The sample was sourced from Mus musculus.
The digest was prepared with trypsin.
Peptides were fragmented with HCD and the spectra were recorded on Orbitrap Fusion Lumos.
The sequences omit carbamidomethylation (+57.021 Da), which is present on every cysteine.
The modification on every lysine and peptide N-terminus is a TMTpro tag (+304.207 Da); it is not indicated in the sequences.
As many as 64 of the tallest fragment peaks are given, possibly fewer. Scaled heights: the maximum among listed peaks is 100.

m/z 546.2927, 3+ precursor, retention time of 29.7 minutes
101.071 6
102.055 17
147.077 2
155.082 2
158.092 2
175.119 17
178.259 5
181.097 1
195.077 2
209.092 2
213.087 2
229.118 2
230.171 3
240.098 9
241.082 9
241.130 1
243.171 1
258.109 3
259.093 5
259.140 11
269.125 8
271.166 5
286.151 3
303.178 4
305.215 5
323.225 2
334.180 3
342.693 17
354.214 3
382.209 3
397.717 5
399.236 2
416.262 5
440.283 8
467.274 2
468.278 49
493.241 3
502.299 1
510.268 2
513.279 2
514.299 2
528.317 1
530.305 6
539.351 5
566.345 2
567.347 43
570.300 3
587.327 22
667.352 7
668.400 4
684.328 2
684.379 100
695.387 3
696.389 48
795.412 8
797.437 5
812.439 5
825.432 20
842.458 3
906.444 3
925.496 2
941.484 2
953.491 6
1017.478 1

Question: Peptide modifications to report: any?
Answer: No, there is none to report.

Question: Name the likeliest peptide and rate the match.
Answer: {"YVEEQPGNLQR": 0.99}

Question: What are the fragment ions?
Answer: 101.071 is imm. Q, 102.055 is imm. E, 155.082 is internal-PG, 158.092 is y1-17, 175.119 is y1, 229.118 is internal-VE, 240.098 is internal-EQ-18, 241.082 is internal-EE-18, 258.109 is internal-EQ, 259.093 is internal-EE, 269.125 is internal-PGN, 286.151 is y2-17, 303.178 is y2, 305.215 is intact tag, 334.180 is y6-17^2+, 342.693 is y6^2+, 382.209 is internal-PGNL, 399.236 is y3-17, 416.262 is y3, 440.283 is a1, 468.278 is b1, 510.268 is internal-PGNLQ, 513.279 is y4-17, 530.305 is y4, 539.351 is a2, 567.347 is b2, 570.300 is y5-17, 587.327 is y5, 667.352 is y6-17, 668.400 is a3, 684.379 is y6, 696.389 is b3, 795.412 is y7-17, 797.437 is a4, 812.439 is y7, 825.432 is b4, 925.496 is a5, 941.484 is y8, 953.491 is b5

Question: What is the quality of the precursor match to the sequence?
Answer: By calculation the m/z is 546.2920, which means an error of +1.3 ppm.